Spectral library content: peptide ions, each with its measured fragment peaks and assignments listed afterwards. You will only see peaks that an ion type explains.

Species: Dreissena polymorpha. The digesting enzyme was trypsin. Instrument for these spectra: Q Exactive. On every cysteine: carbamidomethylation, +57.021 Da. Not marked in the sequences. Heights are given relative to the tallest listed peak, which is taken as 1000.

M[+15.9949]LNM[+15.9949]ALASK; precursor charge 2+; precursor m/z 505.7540
84.0813, Intensität 752 "immonium K-NH3"
86.0969, Intensität 1000 "immonium L/I"
87.0561, Intensität 56 "immonium N"
104.0529, Intensität 55 "immonium M"
129.1022, Intensität 853 "y1-H2O"
130.0865, Intensität 213 "y1-NH3"
147.1129, Intensität 493 "y1"
197.1279, Intensität 52 "b2-CH4SO"
233.1334, Intensität 514 "a2"
234.1449, Intensität 290 "y2"
261.1274, Intensität 47 "b2"
305.1831, Intensität 253 "y3"
333.1214, Intensität 57 "int NM[+15.9949]A"
375.1688, Intensität 44 "b3"
418.2654, Intensität 114 "y4"
473.7525, Intensität 58 "parent-CH4SO 2+"
489.3033, Intensität 107 "y5"
686.3832, Intensität 183 "y7-CH4SO"
750.3782, Intensität 439 "y7"
ID confidence: near certain, 99%

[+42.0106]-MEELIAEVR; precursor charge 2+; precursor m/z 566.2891
84.0450, Intensität 152 "immonium E-H2O"
86.0969, Intensität 521 "immonium L/I"
102.0553, Intensität 455 "immonium E"
104.0532, Intensität 207 "immonium M"
146.0633, Intensität 454 "a1"
158.0928, Intensität 28 "y1-NH3"
174.0584, Intensität 648 "b1"
175.1188, Intensität 429 "y1"
185.1280, Intensität 26 "int IA"
201.0873, Intensität 37 "int AE"
215.1408, Intensität 26 "int EL-CO"
231.0975, Intensität 92 "int EE-CO"
241.0817, Intensität 218 "int EE-H2O"
243.1353, Intensität 31 "int EL"
257.1613, Intensität 109 "y2-NH3"
259.0924, Intensität 766 "int EE"
274.1875, Intensität 647 "y2"
303.1006, Intensität 624 "b2"
354.1664, Intensität 34 "int EEL-H2O"
372.1789, Intensität 34 "int EEL"
403.2297, Intensität 191 "y3"
432.1435, Intensität 569 "b3"
457.2390, Intensität 38 "y4-NH3"
474.2670, Intensität 879 "y4"
545.2291, Intensität 118 "b4"
587.3511, Intensität 1000 "y5"
700.4365, Intensität 540 "y6"
829.4786, Intensität 327 "y7"
958.5176, Intensität 179 "y8"
ID confidence: near certain, 99%

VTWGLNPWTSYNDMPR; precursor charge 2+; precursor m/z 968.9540
136.0758, Intensität 36 "immonium Y"
143.1174, Intensität 17 "int GL-CO"
159.0916, Intensität 307 "immonium W"
171.1123, Intensität 27 "int GL"
173.1283, Intensität 30 "a2"
175.1188, Intensität 63 "y1"
183.1123, Intensität 17 "b2-H2O"
200.1390, Intensität 13 "int LN-CO"
201.1231, Intensität 46 "b2"
212.1022, Intensität 13 "int NP"
228.1339, Intensität 22 "int LN"
244.1084, Intensität 113 "int WG"
255.1445, Intensität 35 "y2-NH3"
260.1398, Intensität 36 "int TW-CO"
270.1223, Intensität 16 "int TW-H2O"
272.1716, Intensität 111 "y2"
284.1394, Intensität 43 "int PW"
285.1563, Intensität 32 "int GLN"
288.1343, Intensität 66 "int TW"
345.1556, Intensität 83 "int TWG"
357.1915, Intensität 46 "int WGL"
367.1786, Intensität 17 "int PWT-H2O"
369.1932, Intensität 34 "b3-H2O"
385.1855, Intensität 21 "int PWT"
403.2120, Intensität 223 "y3"
426.2134, Intensität 102 "b4-H2O"
444.2229, Intensität 57 "b4"
458.2415, Intensität 41 "int TWGL"
471.2346, Intensität 55 "int WGLN"
518.2438, Intensität 21 "y4"
529.3161, Intensität 32 "a5"
539.2989, Intensität 37 "b5-H2O"
557.3072, Intensität 17 "b5"
615.2571, Intensität 14 "y5-NH3"
632.2817, Intensität 44 "y5"
633.7834, Intensität 33 "y10 2+"
653.3417, Intensität 33 "b6-H2O"
654.3282, Intensität 27 "b6-NH3"
671.3561, Intensität 29 "b6"
795.3444, Intensität 61 "y6"
882.3761, Intensität 153 "y7"
983.4234, Intensität 199 "y8"
1169.5052, Intensität 110 "y9"
1248.5486, Intensität 48 "y10-H2O"
1249.5344, Intensität 61 "y10-NH3"
1266.5574, Intensität 1000 "y10"
1362.5961, Intensität 24 "y11-H2O"
1363.5804, Intensität 43 "y11-NH3"
1380.6002, Intensität 290 "y11"
1493.6925, Intensität 48 "y12"
1550.7053, Intensität 112 "y13"
1736.7828, Intensität 19 "y14"
ID confidence: near certain, 99%

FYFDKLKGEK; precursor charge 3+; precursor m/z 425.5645
102.0552, Intensität 48 "immonium E"
120.0808, Intensität 1000 "immonium F"
129.1021, Intensität 470 "y1-H2O"
130.0860, Intensität 123 "y1-NH3"
136.0755, Intensität 532 "immonium Y"
147.1127, Intensität 198 "y1"
242.1853, Intensität 24 "int KL"
244.1283, Intensität 25 "int DK"
283.1432, Intensität 231 "a2"
311.1371, Intensität 21 "b2"
333.1763, Intensität 85 "y3"
357.2112, Intensität 15 "int DKL"
409.2424, Intensität 21 "y7 2+"
461.2700, Intensität 54 "y4"
473.7697, Intensität 14 "y8-H2O 2+"
482.7757, Intensität 85 "y8 2+"
504.2791, Intensität 23 "int FDKL"
564.3077, Intensität 25 "y9 2+"
574.3580, Intensität 71 "y5"
702.4506, Intensität 43 "y6"
817.4797, Intensität 68 "y7"
ID confidence: near certain, 99%